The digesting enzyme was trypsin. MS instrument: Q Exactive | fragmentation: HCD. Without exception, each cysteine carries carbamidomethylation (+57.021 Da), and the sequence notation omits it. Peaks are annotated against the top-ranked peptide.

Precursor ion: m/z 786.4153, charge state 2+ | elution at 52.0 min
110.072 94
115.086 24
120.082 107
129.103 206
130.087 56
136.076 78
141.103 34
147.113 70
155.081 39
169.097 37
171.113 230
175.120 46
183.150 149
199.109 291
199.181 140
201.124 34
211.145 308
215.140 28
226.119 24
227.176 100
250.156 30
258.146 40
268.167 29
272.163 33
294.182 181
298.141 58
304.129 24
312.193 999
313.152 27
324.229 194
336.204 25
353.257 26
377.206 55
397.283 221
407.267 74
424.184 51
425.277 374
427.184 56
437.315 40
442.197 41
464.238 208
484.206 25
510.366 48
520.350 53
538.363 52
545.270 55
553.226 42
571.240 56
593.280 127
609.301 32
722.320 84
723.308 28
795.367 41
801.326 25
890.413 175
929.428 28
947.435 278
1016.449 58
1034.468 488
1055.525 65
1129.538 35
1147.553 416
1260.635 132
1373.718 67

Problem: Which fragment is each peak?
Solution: y1 +K (147.11) | y3 +TE (377.21) | y4 +S (464.24) | y5 +E (593.28) | y6 +E (722.32) | y8 +PA (890.41) | y9 +G (947.44) | y10 +S (1034.47) | y11 +I (1147.55) | y12 +I (1260.64) | y13 +L (1373.72) | b2 +TP (199.11) | b3 +L (312.19) | b4 +I (425.28) | b5 +I (538.36) | y1-H2O (129.10) | y1-NH3 (130.09) | y2-H2O (258.15) | y9-H2O (929.43) | y10-H2O (1016.45) | y11-H2O (1129.54) | b3-H2O (294.18) | b4-H2O (407.27) | b5-H2O (520.35) | a2 (171.11) | a4 (397.28) | a5 (510.37) | int PA-CO (141.10) | int GP (155.08) | int PA (169.10) | int PL-CO (183.15) | int LI-CO (199.18) | int IS (201.12) | int PL (211.15) | int GPA (226.12) | int LI (227.18) | int PAE (298.14) | int SGPA (313.15) | int PLI (324.23) | int PAEE (427.18) | int PLII (437.32)

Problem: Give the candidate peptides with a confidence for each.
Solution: TPLIISGPAEESTEK, probability 0.99

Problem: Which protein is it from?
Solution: Protein translocase subunit SecA (secA, Q1PUK6, Kuenenia stuttgartiensis), residues 229 to 243 (not unique: other genes encoding it, 1).